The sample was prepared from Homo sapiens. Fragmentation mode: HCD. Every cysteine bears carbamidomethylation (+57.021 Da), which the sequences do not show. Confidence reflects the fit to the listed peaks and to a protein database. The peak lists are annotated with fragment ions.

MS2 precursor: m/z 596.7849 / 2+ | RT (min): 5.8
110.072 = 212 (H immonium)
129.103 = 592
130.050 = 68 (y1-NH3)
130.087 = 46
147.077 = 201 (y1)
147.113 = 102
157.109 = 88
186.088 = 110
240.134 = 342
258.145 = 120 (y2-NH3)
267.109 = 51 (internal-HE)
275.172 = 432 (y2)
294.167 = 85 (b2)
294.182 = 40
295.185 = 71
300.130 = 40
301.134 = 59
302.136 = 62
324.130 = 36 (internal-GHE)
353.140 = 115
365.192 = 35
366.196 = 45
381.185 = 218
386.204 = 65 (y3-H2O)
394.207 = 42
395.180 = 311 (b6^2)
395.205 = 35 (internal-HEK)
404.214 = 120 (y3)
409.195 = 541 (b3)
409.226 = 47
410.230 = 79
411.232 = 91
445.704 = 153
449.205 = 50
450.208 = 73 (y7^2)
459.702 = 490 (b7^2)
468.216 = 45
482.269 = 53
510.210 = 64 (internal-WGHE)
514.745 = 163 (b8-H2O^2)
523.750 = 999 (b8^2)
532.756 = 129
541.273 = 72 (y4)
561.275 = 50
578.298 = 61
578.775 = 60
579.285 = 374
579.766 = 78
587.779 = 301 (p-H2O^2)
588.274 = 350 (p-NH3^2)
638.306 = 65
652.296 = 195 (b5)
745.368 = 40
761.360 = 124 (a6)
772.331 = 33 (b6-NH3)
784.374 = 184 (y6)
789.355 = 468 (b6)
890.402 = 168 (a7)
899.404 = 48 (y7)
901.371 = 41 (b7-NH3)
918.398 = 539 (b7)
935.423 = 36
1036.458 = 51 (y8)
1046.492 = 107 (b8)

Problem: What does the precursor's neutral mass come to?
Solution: A neutral mass of 1191.555 Da follows from (m/z − 1.00728) × 2.

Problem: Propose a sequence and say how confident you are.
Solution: RHDWGHEKQ, 0.99

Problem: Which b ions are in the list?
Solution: b2, b3, b5, b6, b7 and b8.

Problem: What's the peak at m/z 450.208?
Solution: The annotation at m/z 450.208 is y7^2, which stands for the last 7 residues (DWGHEKQ), charge 2+.